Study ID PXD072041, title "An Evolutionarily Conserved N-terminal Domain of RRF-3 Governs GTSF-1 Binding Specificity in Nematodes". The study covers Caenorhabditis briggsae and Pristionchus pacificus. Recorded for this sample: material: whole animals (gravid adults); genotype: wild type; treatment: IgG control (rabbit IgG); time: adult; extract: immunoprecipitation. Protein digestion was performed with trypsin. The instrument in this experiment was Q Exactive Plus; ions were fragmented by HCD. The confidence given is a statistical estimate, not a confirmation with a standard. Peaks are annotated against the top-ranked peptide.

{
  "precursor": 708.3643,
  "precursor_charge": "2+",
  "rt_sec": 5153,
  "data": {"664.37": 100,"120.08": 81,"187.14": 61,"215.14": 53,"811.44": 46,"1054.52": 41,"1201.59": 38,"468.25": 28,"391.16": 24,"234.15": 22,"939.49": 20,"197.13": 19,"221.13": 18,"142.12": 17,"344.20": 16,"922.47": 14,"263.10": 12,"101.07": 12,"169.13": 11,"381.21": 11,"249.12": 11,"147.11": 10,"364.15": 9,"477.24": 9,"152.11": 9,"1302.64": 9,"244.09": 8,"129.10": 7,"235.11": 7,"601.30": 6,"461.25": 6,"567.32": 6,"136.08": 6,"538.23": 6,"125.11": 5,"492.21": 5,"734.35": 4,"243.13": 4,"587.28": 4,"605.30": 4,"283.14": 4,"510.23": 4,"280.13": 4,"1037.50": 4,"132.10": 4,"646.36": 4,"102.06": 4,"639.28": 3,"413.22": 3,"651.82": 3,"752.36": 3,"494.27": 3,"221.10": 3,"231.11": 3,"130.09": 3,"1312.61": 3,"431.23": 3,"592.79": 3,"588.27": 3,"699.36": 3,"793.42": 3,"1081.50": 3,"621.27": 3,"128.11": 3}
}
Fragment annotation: 101.07 [Q immonium], 120.08 [F immonium], 129.10 [y1-H2O], 130.09 [y1-NH3], 147.11 [y1], 187.14 [a2], 197.13 [b2-H2O], 215.14 [b2], 221.13 [internal TF-CO], 231.11 [internal TF-H2O], 234.15 [y2], 235.11 [internal SF], 244.09 [internal DQ], 249.12 [internal TF], 263.10 [internal FD], 344.20 [b3-H2O], 364.15 [internal TFD], 381.21 [y3], 391.16 [internal FDQ], 431.23 [internal FPVS], 461.25 [y8-H2O++], 468.25 [y4], 477.24 [b4], 492.21 [internal TFDQ], 538.23 [internal FDQF], 567.32 [y5], 587.28 [b5-H2O], 592.79 [y10-NH3++], 601.30 [y10++], 605.30 [b5], 646.36 [y6-H2O], 651.82 [y11++], 664.37 [y6], 699.36 [parent-H2O++], 734.35 [b6-H2O], 752.36 [b6], 793.42 [y7-H2O], 811.44 [y7], 922.47 [y8-NH3], 939.49 [y8], 1037.50 [y9-NH3], 1054.52 [y9], 1201.59 [y10], 1302.64 [y11]
Proposed peptides:
  LTFDQFPVSFSK (prob. 99%)
Chemical formula: C68H98N14O19 | Monoisotopic mass: 1414.7133 Da | Precursor mass error: +0.6 ppm | Backbone bonds with an ion: 11 of 11 | Protein match: glutamine--fructose-6-phosphate transaminase (isomerizing) (WBGene00105940, A0A2A6CML9) | Precursor neutral mass: 1414.714 Da | Order taken from the database: none